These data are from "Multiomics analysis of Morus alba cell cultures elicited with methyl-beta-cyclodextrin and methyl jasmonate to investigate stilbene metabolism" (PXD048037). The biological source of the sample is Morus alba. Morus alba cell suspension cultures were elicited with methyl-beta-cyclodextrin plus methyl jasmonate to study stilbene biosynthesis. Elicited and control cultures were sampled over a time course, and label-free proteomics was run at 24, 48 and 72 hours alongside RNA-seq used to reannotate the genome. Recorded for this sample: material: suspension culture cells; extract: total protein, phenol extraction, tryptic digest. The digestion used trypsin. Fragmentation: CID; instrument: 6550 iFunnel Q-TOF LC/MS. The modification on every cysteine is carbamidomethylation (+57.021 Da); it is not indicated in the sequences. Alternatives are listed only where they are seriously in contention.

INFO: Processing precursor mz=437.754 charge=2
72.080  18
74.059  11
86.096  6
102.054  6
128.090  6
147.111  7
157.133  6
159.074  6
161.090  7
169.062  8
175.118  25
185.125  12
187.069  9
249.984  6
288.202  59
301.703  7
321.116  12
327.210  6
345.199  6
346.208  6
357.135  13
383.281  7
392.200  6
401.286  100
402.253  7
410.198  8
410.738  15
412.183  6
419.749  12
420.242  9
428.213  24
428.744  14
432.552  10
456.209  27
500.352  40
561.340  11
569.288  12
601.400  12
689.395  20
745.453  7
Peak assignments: y1 (175.12) | y2 (288.20) | y3 (401.29) | y4 (500.35) | y5 (601.40) | y7 (745.45) | b2 (187.07) | b2-H2O (169.06) | b4-H2O (357.14) | b5-H2O (456.21) | b6-H2O (569.29) | a1 (102.05) | a2 (159.07) | prec-H2O++ (428.74) | imm. V (72.08) | imm. T (74.06) | imm. L/I (86.10)
Proposed sequence: EGSTVILR
ID confidence: near certain, 99%
PTMs: none
Elemental formula: C37H67N11O13
Bond coverage: 7 of 7
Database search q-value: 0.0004
Protein: Single-stranded DNA binding protein Ssb-like OB fold domain-containing protein (L484_027775, W9RCR1)
Residues: 101-108
Observed mass: 873.493 Da
Order taken from the database: none